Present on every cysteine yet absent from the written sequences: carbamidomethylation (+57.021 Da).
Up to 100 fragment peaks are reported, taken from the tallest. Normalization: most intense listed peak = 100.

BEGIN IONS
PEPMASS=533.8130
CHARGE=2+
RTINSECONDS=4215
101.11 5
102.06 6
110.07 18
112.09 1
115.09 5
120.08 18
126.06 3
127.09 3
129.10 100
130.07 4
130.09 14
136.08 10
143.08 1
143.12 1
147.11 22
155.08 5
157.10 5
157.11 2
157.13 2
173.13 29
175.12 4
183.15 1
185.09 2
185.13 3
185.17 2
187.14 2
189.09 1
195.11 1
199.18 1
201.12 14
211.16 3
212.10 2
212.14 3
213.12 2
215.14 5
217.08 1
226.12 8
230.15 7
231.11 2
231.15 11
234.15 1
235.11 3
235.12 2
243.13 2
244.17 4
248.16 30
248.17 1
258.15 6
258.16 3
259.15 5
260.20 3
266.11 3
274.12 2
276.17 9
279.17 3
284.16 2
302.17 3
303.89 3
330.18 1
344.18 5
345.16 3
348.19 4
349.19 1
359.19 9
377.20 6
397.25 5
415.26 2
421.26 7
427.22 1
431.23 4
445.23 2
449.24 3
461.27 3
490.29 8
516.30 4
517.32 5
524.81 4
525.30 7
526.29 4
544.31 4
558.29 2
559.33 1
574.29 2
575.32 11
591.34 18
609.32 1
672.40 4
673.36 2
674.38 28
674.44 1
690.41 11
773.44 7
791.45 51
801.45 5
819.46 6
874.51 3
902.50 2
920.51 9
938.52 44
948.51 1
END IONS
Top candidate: KFTVTLETK
Confidence in the match: near certain
Lower-ranked matches: none
Elemental formula: C49H83N11O15
Calculated mass: 1065.6070 Da
Precursor mass error: +4.2 ppm
Bonds covered: 7 of 8
Source protein: Alpha-2-macroglobulin-like protein 1 (A2ML1, A8K2U0)
Residues: 51-59
Protein's organism: Homo sapiens
Peak assignments:
- 101.11: a1
- 102.06: E immonium
- 120.08: F immonium
- 129.10: y1-H2O
- 130.09: y1-NH3
- 147.11: y1
- 173.13: int(TV-CO)
- 187.14: int(TL-CO)
- 201.12: int(TV)
- 215.14: int(TL)
- 230.15: y2-H2O
- 243.13: int(LE)
- 248.16: y2
- 248.17: a2
- 258.16: b2-H2O
- 259.15: b2-NH3
- 276.17: b2
- 284.16: int(TVT-H2O)
- 302.17: int(TVT)
- 344.18: int(TLE)
- 359.19: y3-H2O
- 377.20: y3
- 415.26: int(TVTL)
- 445.23: int(TLET)
- 449.24: int(FTVT)
- 490.29: y4
- 524.81: p-H2O²⁺
- 525.30: p-NH3²⁺
- 559.33: b5-H2O
- 591.34: y5
- 672.40: b6-H2O
- 773.44: y7-H2O
- 791.45: y7
- 801.45: b7-H2O
- 819.46: b7
- 902.50: b8-H2O
- 920.51: b8
- 938.52: y8

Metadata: Organism(s): Homo sapiens. Conditions of this sample: material: stimulated saliva; extract: LysC and trypsin digest; method: nano-LC C18 reversed phase, Q Exactive HF, top12 DDA HCD. How were the ions fragmented? By HCD.